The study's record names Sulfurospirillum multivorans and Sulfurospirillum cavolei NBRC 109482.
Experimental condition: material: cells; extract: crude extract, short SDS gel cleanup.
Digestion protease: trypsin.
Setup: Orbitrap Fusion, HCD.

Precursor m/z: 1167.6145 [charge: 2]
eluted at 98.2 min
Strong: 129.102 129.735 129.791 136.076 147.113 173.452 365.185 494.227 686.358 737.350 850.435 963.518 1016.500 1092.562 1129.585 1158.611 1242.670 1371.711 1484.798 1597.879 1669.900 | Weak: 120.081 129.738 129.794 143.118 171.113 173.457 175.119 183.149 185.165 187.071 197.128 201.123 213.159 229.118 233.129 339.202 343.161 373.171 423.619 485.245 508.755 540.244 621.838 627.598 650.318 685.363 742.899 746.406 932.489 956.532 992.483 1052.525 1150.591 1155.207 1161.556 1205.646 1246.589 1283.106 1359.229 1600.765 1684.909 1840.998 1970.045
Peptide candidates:
* ARQESITTELIEIISGVESMK, probability 0.99
Share of listed intensity explained: 52% | Bonds covered: 12 of 20 | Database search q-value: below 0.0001 | Precursor neutral mass: 2333.214 Da | Order taken from the database: A1-E4, S5-I6, T7-E9, G16-V17, S19-M20
Matched peaks: 129.102: y1-H2O; 147.113: y1; 201.123: int. SI; 229.118: int. VE; 365.185: y3; 373.171: int. SGVE; 485.245: b4; 494.227: y4; 621.838: b11^2; 650.318: y6; 685.363: b6; 686.358: b12^2; 737.350: y7; 742.899: b13^2; 850.435: y8; 963.518: y9; 1016.500: b9; 1092.562: y10; 1129.585: b10; 1158.611: parent-H2O^2; 1205.646: y11; 1242.670: b11; 1371.711: b12; 1484.798: b13; 1597.879: b14; 1684.909: b15; 1840.998: b17; 1970.045: b18